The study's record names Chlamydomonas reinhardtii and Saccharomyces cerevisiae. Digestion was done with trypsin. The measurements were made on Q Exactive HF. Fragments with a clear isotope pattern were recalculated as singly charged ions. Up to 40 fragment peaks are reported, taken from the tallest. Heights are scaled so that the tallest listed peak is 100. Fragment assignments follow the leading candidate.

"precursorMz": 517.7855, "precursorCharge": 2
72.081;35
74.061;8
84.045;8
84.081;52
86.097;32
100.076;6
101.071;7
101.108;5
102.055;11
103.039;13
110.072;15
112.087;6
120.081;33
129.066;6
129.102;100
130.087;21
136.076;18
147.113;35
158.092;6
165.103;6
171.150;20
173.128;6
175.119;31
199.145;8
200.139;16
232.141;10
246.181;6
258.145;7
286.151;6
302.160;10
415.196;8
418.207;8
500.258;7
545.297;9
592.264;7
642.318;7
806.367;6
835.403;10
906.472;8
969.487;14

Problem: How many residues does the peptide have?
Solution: A total of 9 residues.

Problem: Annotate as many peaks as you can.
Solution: y1 = 147.11 | y2 = 246.18 | y8 = 906.47 | b6 = 642.32 | y1-H2O = 129.10 | y1-NH3 = 130.09 | a1 = 101.11 | GNVF internal = 418.21 | imm V = 72.08 | imm E-H2O = 84.05 | imm K-NH3 = 84.08 | imm E = 102.06 | imm F = 120.08

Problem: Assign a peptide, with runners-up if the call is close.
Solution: KNEGNVFVK (98%)